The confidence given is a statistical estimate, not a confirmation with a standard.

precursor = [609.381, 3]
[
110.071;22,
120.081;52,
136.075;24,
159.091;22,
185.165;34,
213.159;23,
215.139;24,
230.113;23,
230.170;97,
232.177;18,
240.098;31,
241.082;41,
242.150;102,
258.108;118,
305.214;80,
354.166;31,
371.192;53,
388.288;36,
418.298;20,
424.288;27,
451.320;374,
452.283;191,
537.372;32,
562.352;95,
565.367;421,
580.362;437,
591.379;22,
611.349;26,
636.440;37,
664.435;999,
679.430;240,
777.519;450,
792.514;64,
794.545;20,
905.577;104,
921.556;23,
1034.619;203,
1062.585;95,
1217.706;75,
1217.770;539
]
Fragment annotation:
y1 451.32
y2 580.36
y3 679.43
y4 792.51
y5 921.56
b1 452.28
b2 565.37
b3 664.44
b4 777.52
b5 905.58
b6 1034.62
y2-H2O 562.35
a1 424.29
a2 537.37
a3 636.44
internal IV-CO 185.17
internal IV 213.16
internal QE-CO 230.11
internal QE-H2O 240.10
internal LQ 242.15
internal QE 258.11
internal LQE 371.19
imm. F 120.08
cleaved tag 305.21
Potential peptides:
1) [TMTpro]-FIVLQELVEK[TMTpro] (99%)
Formula: C74[13C]14H146N14[15N]4O22; Theoretical neutral mass: 1825.1210 Da; Explained intensity: 79%; Source protein: U3 small nucleolar RNA-associated protein 15 homolog (Utp15, Q8C7V3); Location: 463-472; Order not fixed by the main ion series: none

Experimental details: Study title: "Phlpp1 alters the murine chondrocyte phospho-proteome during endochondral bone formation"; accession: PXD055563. Material from Mus musculus was analysed. Recorded for this sample: material: chondrocytes; extract: total protein (unenriched); fraction: 06. Digestion: trypsin. Mass spectrometer used: Orbitrap Fusion Lumos.